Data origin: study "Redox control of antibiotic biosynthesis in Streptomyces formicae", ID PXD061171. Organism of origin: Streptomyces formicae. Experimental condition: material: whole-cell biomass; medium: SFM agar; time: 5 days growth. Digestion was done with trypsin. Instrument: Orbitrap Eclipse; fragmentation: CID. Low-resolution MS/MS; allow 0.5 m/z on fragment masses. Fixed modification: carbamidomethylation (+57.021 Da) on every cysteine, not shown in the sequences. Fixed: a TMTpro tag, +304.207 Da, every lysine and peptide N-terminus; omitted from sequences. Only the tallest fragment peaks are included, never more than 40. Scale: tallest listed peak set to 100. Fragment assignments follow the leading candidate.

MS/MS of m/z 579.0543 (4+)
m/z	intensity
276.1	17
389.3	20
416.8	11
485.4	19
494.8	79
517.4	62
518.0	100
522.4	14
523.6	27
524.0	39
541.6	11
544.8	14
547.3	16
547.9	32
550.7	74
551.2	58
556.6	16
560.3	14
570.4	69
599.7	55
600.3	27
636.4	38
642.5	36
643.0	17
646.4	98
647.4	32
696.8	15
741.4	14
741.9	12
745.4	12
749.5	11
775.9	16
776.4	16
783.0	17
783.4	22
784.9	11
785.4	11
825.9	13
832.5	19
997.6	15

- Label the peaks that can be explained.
  276.1 (y2 +TR), 389.3 (y3 +I), 517.4 (y4 +Q), 646.4 (y5 +E), 745.4 (y6 +V), 832.5 (y7 +S), 416.8 (y7^2), 696.8 (y12^2), 783.0 (y14^2 +TA), 522.4 (y14^3), 636.4 (b3 +MAE), 749.5 (b4 +L), 741.4 (b11^2), 494.8 (b11^3), 784.9 (b12^2 +S), 524.0 (b12^3), 599.7 (b14^3 +VE), 642.5 (b15^3 +Q), 560.3 (y15^3 or y10^2), 647.4 (y5+i)

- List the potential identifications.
  MAELTAHHTGQSVEQITR, 99%

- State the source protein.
  ATP-dependent Clp protease proteolytic subunit (clpP, A0A291Q7J5), residues 151 to 168.

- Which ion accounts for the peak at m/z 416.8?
  m/z 416.8 = y7^2; the last 7 residues (SVEQITR), charge 2+.